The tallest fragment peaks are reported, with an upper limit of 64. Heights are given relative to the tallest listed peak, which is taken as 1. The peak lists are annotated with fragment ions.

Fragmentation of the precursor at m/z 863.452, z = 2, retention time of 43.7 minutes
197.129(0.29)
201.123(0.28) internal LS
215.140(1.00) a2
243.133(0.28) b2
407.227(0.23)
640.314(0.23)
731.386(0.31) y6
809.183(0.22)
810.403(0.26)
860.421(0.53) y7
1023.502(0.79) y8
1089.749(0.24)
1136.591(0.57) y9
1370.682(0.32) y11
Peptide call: EILSFLYENIDELK
Est. probability: 0.90
PTMs: none | Calculated mass: 1724.8873 Da | Bond coverage: 6 of 13 | Precursor neutral mass: 1724.889 Da | Order not fixed by the main ion series: E1-I2, S4-F5, N9-K14

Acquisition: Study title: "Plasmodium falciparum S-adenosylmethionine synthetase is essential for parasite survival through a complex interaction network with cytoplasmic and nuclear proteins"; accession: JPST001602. Experimental condition: organism: Plasmodium falciparum; strain: NF54; extract: streptavidin pull-down of biotinylated proteins; method: nanoLC-MS/MS Orbitrap Exploris 480 DDA positive mode. For digestion, trypsin was used. The experiment used HCD for fragmentation.